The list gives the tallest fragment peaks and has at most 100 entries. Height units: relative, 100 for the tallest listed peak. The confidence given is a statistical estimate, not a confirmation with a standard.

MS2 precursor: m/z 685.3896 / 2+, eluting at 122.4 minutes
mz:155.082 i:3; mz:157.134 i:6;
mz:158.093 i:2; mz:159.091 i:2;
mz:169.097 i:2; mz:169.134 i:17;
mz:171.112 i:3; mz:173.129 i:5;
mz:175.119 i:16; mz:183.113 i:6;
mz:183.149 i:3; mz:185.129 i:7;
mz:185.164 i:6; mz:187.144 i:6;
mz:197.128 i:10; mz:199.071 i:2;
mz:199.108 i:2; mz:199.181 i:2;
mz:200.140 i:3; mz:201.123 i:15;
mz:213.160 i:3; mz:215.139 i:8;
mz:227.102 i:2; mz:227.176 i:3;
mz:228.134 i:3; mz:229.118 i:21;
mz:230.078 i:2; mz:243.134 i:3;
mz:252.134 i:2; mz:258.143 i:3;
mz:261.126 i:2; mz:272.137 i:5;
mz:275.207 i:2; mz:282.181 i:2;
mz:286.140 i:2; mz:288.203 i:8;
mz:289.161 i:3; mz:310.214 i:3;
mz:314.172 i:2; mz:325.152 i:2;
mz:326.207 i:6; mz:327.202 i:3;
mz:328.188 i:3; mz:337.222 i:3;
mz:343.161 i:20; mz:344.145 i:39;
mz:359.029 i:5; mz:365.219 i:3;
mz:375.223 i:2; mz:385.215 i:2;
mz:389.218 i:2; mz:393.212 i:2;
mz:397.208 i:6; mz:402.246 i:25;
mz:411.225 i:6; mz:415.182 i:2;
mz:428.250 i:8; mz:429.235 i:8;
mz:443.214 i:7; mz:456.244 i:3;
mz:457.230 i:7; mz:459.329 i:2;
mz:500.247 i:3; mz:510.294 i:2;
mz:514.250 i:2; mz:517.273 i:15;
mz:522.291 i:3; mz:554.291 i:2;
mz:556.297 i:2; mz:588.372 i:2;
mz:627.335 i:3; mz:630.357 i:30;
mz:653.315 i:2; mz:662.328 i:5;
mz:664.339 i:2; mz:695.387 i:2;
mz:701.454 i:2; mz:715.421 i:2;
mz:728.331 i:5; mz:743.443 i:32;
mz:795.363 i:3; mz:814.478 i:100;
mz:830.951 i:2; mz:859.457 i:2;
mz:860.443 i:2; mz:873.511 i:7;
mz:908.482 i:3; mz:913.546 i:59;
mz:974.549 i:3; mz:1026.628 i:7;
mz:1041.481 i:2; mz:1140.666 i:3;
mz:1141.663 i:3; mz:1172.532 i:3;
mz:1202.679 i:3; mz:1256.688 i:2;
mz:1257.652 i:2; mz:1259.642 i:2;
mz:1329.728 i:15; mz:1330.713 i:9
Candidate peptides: {"LDN(deam)LVAILDINR": "99%"}
Mods: deamidation on N3
Molecular formula: C60H104N16O20
Precursor error: +2.5 ppm
Intensity explained: 66%
Fragment ions:
175.119	y1
289.161	y2
402.246	y3
517.273	y4
630.357	y5
743.443	y6
814.478	y7
913.546	y8
1026.628	y9
1141.663	y10
1256.688	y11
229.118	b2
344.145	b3
457.230	b4
556.297	b5
627.335	b6
158.093	y1-NH3
272.137	y2-NH3
385.215	y3-NH3
500.247	y4-NH3
201.123	a2
429.235	a4
157.134	int. AI-CO
171.112	int. VA
185.129	int. AI
185.164	int. LV-CO
199.181	int. IL-CO
200.140	int. IN-CO
213.160	int. LV
227.176	int. IL
228.134	int. IN
328.188	int. N(deam)LV
343.161	int. DIN
443.214	int. DN(deam)LV
456.244	int. LDIN

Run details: The biological material was derived from Homo sapiens. Conditions of this sample: material: monocyte culture supernatant (secretome); method: SDS-PAGE in-gel digest, nanoLC-MS/MS Q Exactive HCD, label-free. The enzyme used for digestion was trypsin. Peptide fragmentation: HCD.